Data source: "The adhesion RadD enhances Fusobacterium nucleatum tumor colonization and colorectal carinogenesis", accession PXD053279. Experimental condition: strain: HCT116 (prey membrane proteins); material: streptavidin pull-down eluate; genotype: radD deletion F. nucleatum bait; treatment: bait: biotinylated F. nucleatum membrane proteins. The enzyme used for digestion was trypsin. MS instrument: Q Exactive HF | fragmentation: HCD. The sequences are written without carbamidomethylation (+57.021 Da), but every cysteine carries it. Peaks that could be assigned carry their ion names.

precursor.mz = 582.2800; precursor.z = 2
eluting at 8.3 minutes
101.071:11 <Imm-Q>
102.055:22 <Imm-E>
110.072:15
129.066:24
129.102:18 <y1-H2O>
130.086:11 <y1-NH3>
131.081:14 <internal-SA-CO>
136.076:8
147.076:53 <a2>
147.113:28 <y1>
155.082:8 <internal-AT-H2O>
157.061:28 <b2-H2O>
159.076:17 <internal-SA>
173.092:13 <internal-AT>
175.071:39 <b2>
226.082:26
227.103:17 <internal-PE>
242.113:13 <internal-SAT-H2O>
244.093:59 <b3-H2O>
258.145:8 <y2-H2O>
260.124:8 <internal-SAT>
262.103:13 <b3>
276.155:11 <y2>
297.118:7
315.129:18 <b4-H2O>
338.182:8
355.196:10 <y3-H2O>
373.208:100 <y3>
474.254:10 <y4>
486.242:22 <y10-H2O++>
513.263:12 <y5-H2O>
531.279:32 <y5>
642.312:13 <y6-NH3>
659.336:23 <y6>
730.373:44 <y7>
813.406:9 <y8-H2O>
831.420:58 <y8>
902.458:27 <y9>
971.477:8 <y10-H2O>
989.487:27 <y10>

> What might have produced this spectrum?
SSSATAQGTPEK - 99%

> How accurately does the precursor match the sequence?
Calculated m/z: 582.2806; error: -1.0 ppm.